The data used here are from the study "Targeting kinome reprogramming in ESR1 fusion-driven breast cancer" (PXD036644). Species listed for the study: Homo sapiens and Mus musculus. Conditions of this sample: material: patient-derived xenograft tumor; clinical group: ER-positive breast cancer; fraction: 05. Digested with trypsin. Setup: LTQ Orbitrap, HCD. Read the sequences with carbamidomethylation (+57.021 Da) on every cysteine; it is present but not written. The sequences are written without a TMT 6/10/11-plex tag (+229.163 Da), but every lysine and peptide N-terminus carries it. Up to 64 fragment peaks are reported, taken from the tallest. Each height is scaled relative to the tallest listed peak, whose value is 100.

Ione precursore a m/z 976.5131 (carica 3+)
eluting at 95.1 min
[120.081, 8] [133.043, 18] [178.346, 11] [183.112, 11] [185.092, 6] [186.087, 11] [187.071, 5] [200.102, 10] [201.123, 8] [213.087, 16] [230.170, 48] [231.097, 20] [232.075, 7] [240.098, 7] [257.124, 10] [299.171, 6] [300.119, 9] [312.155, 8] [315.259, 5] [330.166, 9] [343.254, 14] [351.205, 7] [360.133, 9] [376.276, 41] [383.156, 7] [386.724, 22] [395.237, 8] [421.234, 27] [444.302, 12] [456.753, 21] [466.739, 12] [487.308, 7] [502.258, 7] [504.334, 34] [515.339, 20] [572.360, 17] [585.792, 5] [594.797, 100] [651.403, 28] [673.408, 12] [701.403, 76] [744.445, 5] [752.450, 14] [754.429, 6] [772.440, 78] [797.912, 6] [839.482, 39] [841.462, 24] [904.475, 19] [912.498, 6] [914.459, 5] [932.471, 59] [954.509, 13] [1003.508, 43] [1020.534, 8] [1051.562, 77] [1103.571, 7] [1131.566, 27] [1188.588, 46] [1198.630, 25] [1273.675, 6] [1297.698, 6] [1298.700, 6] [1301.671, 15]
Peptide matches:
  LTAGEACAQGLVTEVFPDSTFQK - 99%
Modifications: only the fixed ones
Formula: C124[13C]8H209N29[15N]2O41S
Calculated mass: 2926.5152 Da
Error: +0.8 ppm
Matched intensity: 78%
Backbone bonds with an ion: 20 of 22
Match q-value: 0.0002
Taxon: Homo sapiens
Observed mass: 2926.517 Da
Order taken from the database: V12-E14
Fragment ions:
772.440	b6
1051.562	y7
701.403	b5
932.471	b7
230.170	intact tag
1188.588	b10
1003.508	b8
376.276	y1
839.482	y5
504.334	y2
651.403	y3
1131.566	b9
1198.630	y8
515.339	b3
231.097	int. TE
904.475	a7
133.043	immonium C(cam)
572.360	b4
213.087	int. PD
1301.671	b11
752.450	y4
343.254	b1
954.509	y6
444.302	b2
673.408	a5
186.087	int. QG
183.112	int. VT-H2O
200.102	int. AQ
257.124	int. AQG
300.119	int. PDS
360.133	int. CAQ
330.166	int. VTE
201.123	int. VT
120.081	immonium F
312.155	int. VTE-H2O
487.308	y2-NH3
232.075	int. AC
1103.571	a9
1273.675	a11
185.092	int. PD-CO
754.429	b6-H2O
1298.700	y9 iso1
299.171	int. QGL
1297.698	y9
315.259	a1
744.445	a6
187.071	int. GE
914.459	b7-H2O